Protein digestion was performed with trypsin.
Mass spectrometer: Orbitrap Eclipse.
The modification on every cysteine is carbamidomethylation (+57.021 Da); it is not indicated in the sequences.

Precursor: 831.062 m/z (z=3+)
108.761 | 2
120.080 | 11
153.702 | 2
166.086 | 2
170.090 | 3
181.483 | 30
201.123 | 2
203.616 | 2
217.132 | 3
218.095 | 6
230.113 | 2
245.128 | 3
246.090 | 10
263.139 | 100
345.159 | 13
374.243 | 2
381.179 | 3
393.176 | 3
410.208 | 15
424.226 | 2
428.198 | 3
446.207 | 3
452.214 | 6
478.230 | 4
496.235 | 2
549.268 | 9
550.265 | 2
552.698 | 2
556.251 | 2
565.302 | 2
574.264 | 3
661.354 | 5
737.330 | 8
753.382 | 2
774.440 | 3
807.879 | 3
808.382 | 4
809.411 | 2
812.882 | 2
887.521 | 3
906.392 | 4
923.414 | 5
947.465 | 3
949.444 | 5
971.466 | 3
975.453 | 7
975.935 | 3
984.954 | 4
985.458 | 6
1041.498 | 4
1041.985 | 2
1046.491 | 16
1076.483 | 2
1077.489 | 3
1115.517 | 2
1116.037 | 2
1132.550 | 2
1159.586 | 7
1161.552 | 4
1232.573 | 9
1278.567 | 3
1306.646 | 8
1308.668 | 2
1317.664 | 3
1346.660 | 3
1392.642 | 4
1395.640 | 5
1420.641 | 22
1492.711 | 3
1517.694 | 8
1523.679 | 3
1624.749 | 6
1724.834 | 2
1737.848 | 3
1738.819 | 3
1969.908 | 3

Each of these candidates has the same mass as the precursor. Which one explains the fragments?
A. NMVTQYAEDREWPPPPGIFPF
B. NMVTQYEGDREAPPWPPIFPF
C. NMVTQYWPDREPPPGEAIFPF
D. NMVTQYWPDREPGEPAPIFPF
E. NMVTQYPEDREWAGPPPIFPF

Option: C; peptide: NMVTQYWPDREPPPGEAIFPF. Series b and y, matched ions: 11 for A, 10 for B, 15 for C, 13 for D and 10 for E.

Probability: 99%
Identified fragments:
263.139: y2
1420.641: b11
410.208: y3
345.159: b3
120.080: F immonium
246.090: b2
549.268: int PPPGEA
1517.694: b12
737.330: b6
218.095: a2
985.458: b17(2+)+i
452.214: int PPGEA
949.444: b16(2+)
923.414: b7
1041.498: b18(2+)
984.954: b17(2+)
808.382: b13(2+)+i
1392.642: a11
906.392: b7-NH3
478.230: int PPPGE
245.128: y2-H2O
975.935: b17-H2O(2+)
1737.848: y15-NH3
446.207: b4
428.198: b4-H2O
393.176: int TQY
574.264: b5
381.179: int PPGE
807.879: b13(2+)
230.113: int TQ
556.251: b5-H2O
166.086: y1
565.302: int PPGEAI
201.123: int VT